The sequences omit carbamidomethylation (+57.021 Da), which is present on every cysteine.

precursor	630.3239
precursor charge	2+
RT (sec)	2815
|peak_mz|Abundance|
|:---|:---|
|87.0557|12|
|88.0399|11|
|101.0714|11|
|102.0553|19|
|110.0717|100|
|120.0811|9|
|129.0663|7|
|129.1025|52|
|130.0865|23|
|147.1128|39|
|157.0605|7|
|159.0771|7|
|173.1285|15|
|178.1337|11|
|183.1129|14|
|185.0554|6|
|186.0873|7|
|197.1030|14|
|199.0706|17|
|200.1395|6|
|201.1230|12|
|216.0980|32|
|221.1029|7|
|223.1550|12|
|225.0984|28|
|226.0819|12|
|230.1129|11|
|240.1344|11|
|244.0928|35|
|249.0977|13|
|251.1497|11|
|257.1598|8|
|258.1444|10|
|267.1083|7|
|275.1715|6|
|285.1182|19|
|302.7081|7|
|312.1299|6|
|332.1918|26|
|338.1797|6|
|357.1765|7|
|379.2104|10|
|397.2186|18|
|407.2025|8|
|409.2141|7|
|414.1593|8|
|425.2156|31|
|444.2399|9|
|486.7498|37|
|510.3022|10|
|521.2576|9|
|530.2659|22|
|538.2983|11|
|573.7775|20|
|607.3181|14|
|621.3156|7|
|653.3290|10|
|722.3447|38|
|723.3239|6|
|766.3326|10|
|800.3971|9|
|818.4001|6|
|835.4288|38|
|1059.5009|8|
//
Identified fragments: 110.0717: immonium H, 129.1025: y1-18, 147.1128: y1, 835.4288: y7, 722.3447: y6, 486.7498: y8(2+), 425.2156: b4, 225.0984: int. SH, 332.1918: y3, 130.0865: y1-17, 530.2659: y9(2+), 573.7775: y10(2+), 397.2186: a4, 173.1285: a2, 183.1129: b2-18, 607.3181: y5, 197.1030: int. SH-28, 201.1230: b2, 223.1550: int. HI-28, 101.0714: immonium Q, 538.2983: b5, 88.0399: immonium D, 251.1497: int. HI, 510.3022: a5, 258.1444: y2-17, 653.3290: b6, 120.0811: immonium F, 800.3971: b7, 521.2576: y9-18(2+), 407.2025: b4-18, 257.1598: y2-18, 409.2141: y7-18(2+), 186.0873: int. QG, 621.3156: parent-18(2+), 312.1299: int. SSH, 275.1715: y2, 818.4001: y7-17, 338.1797: int. SHI
Proposed sequence: LSSHIDFQGQK, 99%
Modified residues: none
Theoretical neutral mass: 1258.6306 Da
Intensity explained: 70%
Backbone bonds with an ion: 10 of 10
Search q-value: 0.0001
Protein: Signal peptidase complex subunit 1 (spcs-1, O44953)
Location: 15-25
Residues whose order the peaks leave open: none

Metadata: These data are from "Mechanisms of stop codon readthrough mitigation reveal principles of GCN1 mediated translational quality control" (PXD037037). The study's record names Caenorhabditis elegans and Homo sapiens. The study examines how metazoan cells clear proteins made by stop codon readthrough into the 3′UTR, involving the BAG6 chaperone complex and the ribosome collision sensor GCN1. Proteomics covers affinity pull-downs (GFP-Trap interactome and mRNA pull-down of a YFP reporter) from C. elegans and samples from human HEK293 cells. The peptides come from proteins digested with trypsin. How were the spectra acquired? On Q Exactive HF, using HCD.